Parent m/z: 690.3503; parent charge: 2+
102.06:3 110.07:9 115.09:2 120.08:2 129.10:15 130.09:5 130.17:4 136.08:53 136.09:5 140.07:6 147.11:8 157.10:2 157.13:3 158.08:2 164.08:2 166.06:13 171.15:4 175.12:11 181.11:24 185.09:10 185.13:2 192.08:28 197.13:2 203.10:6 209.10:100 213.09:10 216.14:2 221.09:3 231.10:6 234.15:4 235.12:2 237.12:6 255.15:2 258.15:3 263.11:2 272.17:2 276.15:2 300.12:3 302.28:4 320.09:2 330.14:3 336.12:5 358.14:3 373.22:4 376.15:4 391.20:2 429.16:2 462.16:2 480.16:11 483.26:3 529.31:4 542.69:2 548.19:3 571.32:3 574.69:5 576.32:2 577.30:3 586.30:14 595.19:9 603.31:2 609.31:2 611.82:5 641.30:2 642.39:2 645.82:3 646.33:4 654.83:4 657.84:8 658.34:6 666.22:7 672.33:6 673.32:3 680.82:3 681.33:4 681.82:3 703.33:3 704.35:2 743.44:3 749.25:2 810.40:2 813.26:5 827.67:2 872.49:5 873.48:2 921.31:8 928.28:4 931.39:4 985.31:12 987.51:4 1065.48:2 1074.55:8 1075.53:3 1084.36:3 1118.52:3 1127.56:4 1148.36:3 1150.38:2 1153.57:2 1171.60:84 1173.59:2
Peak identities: 175.12 y1, 272.17 y2, 373.22 y3, 529.31 y5, 642.39 y6, 743.44 y7, 872.49 y8, 987.51 y9, 1074.55 y10, 1171.60 y11, 586.30 y11^2, 654.83 y12^2, 209.10 b2, 255.15 y2-17, 1153.57 y11-18, 577.30 y11-18^2, 645.82 y12-18^2, 181.11 a2, 129.10 GV-28 internal, 157.10 GV internal, 185.09 PS internal, 203.10 ET-28 internal, 213.09 ET-18 internal, 231.10 ET internal, 235.12 HP internal, 258.15 GVT internal, 300.12 PSD internal, 429.16 PSDE internal, 102.06 imm. E, 110.07 imm. H, 646.33 y12-18^2 M+1
Plausible peptides:
  AHPSDETLGVTPR: 0.99
Chemical formula: C58H94N18O21 | Calculated monoisotopic mass: 1378.6841 Da | Explained intensity: 51% | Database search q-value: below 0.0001 | Species: Ectocarpus siliculosus | Neutral mass: 1378.686 Da

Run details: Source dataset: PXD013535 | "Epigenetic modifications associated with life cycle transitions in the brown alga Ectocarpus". Species sampled: Ectocarpus siliculosus. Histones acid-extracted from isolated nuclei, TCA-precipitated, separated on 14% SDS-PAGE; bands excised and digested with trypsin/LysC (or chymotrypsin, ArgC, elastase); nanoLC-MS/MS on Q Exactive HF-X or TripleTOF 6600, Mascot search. Conditions of this sample: strain: Ec32; material: histones from isolated nuclei; extract: acid-extracted histones, SDS-PAGE gel band, protease digest. The proteins underwent trypsin digestion. Fragment spectra were generated by HCD and measured on Q Exactive HF-X.